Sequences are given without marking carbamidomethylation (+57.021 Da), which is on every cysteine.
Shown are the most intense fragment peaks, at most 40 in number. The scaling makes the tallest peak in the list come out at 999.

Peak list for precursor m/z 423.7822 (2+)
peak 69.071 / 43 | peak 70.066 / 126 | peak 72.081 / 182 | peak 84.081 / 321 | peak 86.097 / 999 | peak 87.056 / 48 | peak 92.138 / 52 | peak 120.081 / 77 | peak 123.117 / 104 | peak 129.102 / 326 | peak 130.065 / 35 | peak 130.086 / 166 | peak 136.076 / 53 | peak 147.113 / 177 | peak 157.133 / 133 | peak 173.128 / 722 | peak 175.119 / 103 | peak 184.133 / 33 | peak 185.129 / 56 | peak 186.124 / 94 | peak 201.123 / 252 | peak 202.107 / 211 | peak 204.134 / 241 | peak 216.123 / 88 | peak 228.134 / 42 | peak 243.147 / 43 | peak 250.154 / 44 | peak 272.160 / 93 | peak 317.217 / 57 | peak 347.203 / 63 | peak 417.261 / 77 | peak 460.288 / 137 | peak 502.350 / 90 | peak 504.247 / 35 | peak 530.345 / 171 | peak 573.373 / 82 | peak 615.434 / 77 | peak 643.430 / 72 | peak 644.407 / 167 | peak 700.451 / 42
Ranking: {"RLFILGK": "99%"}
Modifications: none; Formula: C41H71N11O8; Precursor error: +1.3 ppm; Explained intensity: 50%; Backbone bonds with an ion: 4 of 6; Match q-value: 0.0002; Organism: Roseburia intestinalis; Observed mass: 845.550 Da; Stretches of unproven order: R1-F3
Ions assigned:
86.10	Imm-L/I
129.10	y1-H2O
84.08	Imm-K-NH3
204.13	y2
147.11	y1
530.35	b4
130.09	y1-NH3
186.12	y2-H2O
502.35	a4
417.26	b3
615.43	a5
120.08	Imm-F
643.43	b5
317.22	y3
700.45	b6

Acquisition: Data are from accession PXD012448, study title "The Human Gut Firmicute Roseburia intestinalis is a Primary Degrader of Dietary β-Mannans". The sample was taken from Roseburia intestinalis L1-82. The sample: strain: L1-82; genome: PRJNA30005; medium: YCFA with 0.5% acetylated galactoglucomannan; time: mid-exponential phase. Proteolysis was carried out with trypsin. Mass spectrometer Q Exactive, fragmentation HCD.